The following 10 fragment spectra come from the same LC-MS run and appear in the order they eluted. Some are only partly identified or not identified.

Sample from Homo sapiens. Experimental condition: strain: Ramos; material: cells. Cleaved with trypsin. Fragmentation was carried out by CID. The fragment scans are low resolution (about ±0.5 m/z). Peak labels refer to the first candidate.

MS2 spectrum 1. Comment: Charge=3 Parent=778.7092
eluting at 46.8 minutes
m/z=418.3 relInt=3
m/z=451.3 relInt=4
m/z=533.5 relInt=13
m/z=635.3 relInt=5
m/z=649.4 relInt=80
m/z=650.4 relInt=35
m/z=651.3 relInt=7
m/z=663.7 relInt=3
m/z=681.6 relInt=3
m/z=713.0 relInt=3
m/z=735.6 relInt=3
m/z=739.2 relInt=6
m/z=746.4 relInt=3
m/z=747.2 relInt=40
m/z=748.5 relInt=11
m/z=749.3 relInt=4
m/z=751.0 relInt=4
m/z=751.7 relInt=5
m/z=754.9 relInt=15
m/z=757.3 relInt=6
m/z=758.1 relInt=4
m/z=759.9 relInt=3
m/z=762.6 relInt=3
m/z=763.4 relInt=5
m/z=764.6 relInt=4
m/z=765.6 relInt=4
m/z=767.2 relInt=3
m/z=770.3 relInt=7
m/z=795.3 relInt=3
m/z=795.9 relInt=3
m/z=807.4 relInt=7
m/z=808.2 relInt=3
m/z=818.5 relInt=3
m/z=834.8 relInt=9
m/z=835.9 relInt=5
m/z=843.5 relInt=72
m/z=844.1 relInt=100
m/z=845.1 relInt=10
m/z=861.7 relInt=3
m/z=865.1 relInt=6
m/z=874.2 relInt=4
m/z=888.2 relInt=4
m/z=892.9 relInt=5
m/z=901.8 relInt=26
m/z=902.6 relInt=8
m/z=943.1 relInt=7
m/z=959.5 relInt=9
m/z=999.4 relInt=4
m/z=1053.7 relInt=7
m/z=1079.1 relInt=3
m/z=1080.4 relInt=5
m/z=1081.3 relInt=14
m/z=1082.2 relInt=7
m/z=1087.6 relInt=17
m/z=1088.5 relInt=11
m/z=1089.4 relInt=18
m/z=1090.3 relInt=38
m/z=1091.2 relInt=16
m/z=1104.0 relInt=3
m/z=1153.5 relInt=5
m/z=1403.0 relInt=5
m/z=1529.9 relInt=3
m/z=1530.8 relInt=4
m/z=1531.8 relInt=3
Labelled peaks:
ion	m/z
y3	451.3
y5	649.4
y15++	901.8
b1	418.3
b2	533.5
b12++	843.5
y6-H2O	746.4
b12-H2O++ or b12-NH3++	834.8
y5 iso1	650.4
Putative peptide: (tmtpro)-IDMSSNNGC(cam)MRDPTLYR - strong

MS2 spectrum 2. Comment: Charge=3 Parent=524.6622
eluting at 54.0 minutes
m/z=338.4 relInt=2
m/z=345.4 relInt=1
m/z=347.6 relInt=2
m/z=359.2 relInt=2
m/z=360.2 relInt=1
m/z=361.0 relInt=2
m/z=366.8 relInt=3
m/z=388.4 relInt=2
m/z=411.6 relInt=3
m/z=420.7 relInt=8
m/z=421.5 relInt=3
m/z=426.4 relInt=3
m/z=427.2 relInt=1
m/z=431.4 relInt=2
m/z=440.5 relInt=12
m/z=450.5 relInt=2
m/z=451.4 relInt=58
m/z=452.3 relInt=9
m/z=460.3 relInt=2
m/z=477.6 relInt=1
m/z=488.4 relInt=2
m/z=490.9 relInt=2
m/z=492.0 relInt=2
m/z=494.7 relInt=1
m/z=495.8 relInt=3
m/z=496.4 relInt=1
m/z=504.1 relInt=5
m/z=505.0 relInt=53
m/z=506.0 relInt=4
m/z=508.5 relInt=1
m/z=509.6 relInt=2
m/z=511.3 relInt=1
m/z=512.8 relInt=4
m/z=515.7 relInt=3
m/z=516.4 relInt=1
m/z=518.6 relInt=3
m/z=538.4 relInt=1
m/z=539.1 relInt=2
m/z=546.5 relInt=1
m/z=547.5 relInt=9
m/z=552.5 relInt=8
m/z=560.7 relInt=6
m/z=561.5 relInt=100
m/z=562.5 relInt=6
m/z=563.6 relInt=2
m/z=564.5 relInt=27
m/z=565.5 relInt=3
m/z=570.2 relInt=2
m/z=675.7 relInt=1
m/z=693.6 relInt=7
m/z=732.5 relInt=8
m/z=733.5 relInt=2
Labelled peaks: nothing assigned
Putative peptide: unidentified

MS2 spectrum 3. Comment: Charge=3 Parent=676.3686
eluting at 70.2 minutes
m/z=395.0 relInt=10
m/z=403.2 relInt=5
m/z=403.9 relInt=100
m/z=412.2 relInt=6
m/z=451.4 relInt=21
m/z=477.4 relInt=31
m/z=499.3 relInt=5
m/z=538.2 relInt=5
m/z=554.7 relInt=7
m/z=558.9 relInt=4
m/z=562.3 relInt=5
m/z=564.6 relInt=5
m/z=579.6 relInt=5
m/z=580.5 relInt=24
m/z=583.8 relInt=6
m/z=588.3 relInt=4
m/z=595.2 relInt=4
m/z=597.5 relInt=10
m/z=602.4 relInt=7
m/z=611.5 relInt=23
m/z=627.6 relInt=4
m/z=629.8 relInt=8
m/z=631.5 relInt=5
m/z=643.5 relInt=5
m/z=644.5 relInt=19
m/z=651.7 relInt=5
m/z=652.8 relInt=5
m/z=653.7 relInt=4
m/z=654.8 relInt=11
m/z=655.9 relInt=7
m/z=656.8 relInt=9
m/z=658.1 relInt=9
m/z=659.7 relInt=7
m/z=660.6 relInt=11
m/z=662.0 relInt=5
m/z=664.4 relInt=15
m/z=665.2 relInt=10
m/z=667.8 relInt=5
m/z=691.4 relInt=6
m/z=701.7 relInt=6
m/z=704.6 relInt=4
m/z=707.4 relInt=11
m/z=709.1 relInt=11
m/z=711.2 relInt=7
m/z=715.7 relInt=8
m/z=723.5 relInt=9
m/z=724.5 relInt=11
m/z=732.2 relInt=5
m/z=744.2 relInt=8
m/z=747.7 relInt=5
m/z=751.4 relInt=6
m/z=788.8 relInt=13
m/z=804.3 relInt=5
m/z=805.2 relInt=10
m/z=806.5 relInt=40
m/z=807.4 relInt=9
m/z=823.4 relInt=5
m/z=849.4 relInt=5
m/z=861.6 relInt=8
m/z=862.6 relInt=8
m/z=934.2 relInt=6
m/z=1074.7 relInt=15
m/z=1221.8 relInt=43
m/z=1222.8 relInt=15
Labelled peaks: nothing assigned
Putative peptide: unassigned

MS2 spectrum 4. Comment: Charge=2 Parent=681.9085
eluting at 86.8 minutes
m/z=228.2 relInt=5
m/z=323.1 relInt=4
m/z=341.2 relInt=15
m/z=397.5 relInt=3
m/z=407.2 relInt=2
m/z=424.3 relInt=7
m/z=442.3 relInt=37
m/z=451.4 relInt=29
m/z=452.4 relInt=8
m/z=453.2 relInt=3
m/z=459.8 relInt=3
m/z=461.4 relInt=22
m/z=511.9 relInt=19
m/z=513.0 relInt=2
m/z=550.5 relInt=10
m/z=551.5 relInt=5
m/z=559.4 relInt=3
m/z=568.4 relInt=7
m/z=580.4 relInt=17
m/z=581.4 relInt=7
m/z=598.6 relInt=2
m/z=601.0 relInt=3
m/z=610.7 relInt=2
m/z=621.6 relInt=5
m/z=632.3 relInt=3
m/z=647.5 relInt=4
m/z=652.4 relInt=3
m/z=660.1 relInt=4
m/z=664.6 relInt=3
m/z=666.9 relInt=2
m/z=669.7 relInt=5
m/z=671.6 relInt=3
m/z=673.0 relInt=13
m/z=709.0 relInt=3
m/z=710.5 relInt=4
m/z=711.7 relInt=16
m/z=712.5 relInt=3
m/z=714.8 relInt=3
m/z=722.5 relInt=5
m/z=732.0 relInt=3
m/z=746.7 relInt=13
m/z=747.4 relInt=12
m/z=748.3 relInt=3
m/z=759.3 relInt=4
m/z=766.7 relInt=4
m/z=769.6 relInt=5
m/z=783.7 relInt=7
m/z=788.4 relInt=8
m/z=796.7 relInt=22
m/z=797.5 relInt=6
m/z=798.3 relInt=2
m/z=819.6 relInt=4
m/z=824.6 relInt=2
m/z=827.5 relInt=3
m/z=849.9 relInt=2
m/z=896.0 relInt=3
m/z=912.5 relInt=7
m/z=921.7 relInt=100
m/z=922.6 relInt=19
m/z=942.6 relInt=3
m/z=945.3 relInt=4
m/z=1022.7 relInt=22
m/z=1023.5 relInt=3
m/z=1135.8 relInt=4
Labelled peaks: nothing assigned
Putative peptide: unassigned

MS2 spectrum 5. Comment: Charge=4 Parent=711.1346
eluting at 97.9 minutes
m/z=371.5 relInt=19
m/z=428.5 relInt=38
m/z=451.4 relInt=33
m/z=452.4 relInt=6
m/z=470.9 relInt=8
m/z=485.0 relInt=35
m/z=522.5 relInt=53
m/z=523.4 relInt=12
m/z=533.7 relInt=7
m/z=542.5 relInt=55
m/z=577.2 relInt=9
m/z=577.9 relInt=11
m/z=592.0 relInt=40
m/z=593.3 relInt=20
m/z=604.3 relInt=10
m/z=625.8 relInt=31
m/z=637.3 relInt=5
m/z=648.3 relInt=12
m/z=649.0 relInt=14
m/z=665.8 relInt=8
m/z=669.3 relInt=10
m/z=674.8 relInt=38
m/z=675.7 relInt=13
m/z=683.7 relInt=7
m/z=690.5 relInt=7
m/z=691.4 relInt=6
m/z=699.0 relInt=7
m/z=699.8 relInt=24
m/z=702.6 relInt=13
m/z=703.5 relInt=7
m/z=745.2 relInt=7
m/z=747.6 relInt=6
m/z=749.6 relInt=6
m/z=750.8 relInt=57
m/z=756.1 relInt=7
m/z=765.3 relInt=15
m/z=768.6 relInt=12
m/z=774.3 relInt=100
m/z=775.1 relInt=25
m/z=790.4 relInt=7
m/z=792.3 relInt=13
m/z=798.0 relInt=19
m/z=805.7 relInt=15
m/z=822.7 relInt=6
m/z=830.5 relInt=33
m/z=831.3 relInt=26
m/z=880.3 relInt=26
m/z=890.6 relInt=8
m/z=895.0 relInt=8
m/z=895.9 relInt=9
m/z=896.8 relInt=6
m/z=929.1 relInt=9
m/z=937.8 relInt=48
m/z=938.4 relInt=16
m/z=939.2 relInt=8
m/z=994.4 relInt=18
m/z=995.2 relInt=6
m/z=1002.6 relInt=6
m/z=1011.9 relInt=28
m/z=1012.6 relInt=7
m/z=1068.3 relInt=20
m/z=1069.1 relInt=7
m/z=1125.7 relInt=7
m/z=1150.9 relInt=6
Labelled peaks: nothing assigned
Putative peptide: no peptide assigned

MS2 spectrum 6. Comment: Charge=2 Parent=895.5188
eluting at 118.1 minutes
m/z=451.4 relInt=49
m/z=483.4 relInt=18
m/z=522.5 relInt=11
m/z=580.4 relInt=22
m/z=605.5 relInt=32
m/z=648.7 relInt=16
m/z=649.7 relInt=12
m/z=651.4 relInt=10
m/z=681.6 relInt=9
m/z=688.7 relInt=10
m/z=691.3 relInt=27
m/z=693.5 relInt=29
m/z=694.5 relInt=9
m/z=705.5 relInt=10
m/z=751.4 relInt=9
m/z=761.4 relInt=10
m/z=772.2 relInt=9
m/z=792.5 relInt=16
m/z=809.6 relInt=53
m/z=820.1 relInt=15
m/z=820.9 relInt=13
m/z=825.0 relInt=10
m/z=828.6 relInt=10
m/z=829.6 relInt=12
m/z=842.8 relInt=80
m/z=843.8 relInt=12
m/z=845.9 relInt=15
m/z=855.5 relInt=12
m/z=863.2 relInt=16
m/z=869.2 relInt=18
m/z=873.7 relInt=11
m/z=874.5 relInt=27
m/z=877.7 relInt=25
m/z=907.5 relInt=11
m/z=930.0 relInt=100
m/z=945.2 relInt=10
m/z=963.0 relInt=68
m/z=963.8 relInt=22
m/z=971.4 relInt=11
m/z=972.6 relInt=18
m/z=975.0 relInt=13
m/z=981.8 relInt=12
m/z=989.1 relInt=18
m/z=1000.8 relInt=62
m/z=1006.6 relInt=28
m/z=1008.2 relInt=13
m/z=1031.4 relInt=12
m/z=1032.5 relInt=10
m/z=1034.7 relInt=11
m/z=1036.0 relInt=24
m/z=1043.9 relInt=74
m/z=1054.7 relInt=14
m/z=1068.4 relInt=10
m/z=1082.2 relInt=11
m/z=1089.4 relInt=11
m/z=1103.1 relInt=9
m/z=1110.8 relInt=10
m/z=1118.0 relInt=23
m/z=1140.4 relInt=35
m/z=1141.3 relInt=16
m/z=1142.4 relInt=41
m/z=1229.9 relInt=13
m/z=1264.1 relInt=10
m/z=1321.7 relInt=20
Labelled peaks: nothing assigned
Putative peptide: unidentified

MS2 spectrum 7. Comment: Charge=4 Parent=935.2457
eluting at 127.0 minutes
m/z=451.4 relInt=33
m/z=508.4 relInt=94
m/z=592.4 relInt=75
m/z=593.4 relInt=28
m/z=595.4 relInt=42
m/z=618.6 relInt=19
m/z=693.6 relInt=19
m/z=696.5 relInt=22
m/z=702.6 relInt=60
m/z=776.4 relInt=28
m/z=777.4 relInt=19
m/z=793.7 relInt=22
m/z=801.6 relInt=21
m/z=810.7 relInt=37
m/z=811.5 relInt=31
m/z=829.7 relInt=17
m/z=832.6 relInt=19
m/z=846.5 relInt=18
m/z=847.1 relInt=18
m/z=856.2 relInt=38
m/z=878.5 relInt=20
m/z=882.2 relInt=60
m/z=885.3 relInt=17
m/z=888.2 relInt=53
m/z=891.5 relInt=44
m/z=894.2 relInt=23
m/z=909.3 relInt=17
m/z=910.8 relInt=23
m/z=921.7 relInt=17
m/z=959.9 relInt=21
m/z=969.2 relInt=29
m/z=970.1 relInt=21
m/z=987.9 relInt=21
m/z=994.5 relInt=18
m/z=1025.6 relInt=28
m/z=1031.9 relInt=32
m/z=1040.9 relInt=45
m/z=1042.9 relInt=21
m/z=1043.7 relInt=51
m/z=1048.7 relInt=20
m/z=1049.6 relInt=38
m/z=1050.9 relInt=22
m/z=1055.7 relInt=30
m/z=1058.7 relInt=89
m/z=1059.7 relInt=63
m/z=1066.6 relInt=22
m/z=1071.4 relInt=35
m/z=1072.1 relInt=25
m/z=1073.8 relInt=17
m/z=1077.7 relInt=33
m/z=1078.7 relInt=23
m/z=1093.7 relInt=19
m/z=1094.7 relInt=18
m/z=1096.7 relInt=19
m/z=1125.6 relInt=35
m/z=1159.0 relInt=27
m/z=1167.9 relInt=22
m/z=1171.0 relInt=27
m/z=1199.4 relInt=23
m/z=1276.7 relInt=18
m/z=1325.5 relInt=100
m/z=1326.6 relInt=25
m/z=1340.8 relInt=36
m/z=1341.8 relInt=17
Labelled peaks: nothing assigned
Putative peptide: unknown

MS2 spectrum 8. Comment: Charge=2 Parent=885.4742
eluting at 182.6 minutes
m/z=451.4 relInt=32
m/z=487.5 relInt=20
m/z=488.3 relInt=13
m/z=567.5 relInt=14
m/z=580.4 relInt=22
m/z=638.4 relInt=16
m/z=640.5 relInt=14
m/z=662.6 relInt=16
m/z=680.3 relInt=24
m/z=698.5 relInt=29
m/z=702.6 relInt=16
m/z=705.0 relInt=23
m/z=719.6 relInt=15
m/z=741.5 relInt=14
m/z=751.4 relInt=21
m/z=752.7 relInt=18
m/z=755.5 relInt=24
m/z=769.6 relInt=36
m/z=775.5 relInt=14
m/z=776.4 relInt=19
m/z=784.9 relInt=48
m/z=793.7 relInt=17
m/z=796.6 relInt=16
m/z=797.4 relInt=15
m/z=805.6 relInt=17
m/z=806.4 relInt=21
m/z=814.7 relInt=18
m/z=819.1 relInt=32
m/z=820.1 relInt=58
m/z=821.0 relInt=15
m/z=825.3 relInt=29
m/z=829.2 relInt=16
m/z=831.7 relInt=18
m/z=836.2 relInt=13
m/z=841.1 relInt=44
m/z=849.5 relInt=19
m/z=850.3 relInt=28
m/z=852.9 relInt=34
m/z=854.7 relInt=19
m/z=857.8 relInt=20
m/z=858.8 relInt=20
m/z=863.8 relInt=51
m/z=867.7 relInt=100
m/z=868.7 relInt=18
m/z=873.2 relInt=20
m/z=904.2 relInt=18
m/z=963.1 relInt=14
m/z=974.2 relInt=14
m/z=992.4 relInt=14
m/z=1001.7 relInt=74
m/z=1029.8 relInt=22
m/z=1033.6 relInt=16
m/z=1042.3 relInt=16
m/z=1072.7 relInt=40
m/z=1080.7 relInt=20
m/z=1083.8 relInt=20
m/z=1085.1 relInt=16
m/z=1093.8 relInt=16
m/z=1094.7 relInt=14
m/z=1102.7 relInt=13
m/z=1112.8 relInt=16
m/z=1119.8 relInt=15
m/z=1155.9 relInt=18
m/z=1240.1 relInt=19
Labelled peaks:
ion	m/z
y7	819.1
b6	1080.7
Putative peptide: (tmtpro)-FVTWIEGVMRNN - very weak; else (tmtpro)-SFTSSSALRSHER isolated at M+1 - very weak

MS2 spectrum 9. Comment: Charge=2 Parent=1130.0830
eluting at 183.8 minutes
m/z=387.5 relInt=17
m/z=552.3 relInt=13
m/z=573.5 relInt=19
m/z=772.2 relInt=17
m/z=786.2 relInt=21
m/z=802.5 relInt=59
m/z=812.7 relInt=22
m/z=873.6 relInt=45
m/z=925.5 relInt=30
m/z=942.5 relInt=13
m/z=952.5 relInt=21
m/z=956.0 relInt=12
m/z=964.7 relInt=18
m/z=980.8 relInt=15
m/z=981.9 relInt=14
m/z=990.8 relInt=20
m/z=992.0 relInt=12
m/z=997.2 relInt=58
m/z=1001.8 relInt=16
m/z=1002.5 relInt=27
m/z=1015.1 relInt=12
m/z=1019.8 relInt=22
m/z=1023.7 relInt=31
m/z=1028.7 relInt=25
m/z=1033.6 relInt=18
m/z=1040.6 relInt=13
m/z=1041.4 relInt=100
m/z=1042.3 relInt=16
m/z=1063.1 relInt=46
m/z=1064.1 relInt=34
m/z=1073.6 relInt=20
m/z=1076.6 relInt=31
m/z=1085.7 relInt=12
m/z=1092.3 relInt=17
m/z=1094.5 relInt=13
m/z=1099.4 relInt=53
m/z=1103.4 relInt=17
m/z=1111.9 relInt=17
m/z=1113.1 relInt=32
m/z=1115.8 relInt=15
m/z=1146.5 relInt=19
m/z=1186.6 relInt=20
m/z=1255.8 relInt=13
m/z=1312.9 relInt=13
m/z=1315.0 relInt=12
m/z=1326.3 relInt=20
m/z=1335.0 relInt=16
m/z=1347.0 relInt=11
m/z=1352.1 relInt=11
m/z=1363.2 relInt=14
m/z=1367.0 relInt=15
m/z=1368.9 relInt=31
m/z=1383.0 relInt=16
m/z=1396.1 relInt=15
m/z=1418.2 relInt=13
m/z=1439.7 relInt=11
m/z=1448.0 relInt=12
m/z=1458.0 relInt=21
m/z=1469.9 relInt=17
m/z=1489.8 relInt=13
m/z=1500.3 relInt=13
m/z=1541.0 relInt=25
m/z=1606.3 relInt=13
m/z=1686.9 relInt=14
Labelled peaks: nothing assigned
Putative peptide: unknown

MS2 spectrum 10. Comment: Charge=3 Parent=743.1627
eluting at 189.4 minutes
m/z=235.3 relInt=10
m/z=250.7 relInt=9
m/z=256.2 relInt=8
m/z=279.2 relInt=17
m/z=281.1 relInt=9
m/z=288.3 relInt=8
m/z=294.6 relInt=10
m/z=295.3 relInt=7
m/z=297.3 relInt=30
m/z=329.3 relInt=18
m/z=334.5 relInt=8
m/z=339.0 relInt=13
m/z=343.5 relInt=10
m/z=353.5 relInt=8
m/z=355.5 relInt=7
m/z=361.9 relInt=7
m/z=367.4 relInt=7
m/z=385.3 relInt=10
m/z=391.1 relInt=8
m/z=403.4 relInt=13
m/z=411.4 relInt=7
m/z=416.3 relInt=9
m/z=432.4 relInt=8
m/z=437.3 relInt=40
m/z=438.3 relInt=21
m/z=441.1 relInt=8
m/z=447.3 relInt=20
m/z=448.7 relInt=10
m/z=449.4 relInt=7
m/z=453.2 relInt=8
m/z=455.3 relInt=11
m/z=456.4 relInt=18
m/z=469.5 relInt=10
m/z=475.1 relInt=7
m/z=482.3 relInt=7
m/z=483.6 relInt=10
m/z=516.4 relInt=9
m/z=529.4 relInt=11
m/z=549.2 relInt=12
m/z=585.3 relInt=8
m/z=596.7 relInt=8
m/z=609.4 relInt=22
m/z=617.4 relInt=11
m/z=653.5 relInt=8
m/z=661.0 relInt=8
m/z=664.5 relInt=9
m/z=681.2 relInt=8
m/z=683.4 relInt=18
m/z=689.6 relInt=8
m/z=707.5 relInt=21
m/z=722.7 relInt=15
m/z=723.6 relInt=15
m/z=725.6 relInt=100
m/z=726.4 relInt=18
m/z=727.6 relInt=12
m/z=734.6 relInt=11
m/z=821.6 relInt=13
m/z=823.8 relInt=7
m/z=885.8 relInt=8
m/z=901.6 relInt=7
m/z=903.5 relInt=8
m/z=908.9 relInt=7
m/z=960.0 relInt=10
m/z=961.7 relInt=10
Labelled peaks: nothing assigned
Putative peptide: unidentified